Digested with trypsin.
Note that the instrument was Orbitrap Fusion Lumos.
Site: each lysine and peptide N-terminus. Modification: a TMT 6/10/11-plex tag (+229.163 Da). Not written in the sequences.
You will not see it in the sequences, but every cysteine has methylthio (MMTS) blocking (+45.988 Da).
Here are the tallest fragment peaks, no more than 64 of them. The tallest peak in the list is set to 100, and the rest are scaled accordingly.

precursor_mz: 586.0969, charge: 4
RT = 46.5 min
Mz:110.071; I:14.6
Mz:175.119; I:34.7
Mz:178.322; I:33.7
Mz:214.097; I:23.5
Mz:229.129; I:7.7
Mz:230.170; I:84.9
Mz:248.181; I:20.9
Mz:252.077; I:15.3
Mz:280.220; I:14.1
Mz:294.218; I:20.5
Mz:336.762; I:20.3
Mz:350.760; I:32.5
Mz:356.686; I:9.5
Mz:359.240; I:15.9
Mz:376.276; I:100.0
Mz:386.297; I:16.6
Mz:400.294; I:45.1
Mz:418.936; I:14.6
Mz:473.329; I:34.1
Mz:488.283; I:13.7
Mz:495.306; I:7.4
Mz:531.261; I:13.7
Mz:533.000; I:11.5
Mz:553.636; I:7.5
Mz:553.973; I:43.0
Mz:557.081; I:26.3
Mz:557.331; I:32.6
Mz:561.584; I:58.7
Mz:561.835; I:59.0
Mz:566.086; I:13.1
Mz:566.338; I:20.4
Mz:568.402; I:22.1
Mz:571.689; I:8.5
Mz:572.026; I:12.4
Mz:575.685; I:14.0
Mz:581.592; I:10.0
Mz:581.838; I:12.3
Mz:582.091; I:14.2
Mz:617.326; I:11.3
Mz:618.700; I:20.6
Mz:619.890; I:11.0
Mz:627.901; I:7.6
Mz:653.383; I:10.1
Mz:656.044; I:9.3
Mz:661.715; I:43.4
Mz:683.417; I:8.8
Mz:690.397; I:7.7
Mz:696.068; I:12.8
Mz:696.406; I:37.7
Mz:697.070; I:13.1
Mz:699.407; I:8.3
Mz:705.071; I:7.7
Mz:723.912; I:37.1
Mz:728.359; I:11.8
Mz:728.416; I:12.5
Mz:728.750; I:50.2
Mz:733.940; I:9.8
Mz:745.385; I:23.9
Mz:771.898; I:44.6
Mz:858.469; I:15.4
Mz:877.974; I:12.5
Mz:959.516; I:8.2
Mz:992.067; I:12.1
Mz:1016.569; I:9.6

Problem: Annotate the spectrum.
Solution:
175.119 y1
359.240 y3
488.283 y4
617.326 y5
745.385 y6
858.469 y7
959.516 y8
771.898 y13^2
877.974 y15^2
294.218 b1^2
350.760 b2^2
400.294 b3^2
627.901 b7^2
418.936 b7^3
495.306 b9^3
533.000 b10^3
575.685 b11^3
618.700 b12^3
992.067 b13^2
661.715 b13^3
699.407 b14^3
229.129 y2-NH3
728.359 y6-NH3
683.417 b8-NH3^2
733.940 b9-NH3^2
581.592 parent-H2O^4
581.838 parent-NH3^4
230.170 cleaved tag
582.091 parent-NH3^4 isotope

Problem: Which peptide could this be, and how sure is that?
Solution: {"KLVPSRDQTLQEELAR": "very high"}

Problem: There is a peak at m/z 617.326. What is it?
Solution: What appears at m/z 617.326 is y5, namely the last 5 residues (EELAR), charge 1+.

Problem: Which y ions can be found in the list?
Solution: y1, y3, y4, y5, y6, y7, y8, y13 and y15.

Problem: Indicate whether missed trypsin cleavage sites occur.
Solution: n = 2; after K1 and R6.

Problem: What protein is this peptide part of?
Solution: Alpha-actinin-3 (Actn3, O88990), residues 622 to 637.